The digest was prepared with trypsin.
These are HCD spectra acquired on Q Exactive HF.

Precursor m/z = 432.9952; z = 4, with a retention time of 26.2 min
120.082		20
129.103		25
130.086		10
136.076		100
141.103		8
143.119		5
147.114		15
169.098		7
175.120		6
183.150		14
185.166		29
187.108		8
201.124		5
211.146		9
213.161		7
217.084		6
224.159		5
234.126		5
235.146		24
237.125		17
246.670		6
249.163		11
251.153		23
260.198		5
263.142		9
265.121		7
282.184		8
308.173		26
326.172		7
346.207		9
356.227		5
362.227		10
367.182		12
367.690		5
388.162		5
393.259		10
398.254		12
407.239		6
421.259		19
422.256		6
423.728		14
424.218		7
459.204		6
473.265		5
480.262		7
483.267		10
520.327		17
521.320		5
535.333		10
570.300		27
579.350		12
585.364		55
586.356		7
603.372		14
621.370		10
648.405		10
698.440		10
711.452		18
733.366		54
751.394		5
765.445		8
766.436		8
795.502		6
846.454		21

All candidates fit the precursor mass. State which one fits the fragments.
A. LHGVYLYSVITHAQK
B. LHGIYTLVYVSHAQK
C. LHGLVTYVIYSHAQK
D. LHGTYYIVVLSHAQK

Final answer: C, LHGLVTYVIYSHAQK.

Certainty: near certain
Peak assignments: 129.10 = y1-H2O, 130.09 = y1-NH3, 136.08 = imm. Y, 147.11 = y1, 185.17 = int. LV-CO, 201.12 = int. VT, 213.16 = int. LV, 235.15 = int. YV-CO, 237.13 = int. TY-CO, 251.15 = b2, 263.14 = int. YV, 265.12 = int. TY, 308.17 = b3, 346.21 = y3, 367.18 = y6^2, 388.16 = int. YSH, 407.24 = int. HGLV, 421.26 = b4, 423.73 = y7^2, 459.20 = int. YSHA, 473.27 = y8^2, 483.27 = y4, 520.33 = b5, 570.30 = y5, 603.37 = b6-H2O, 621.37 = b6, 733.37 = y6, 766.44 = b7-H2O, 846.45 = y7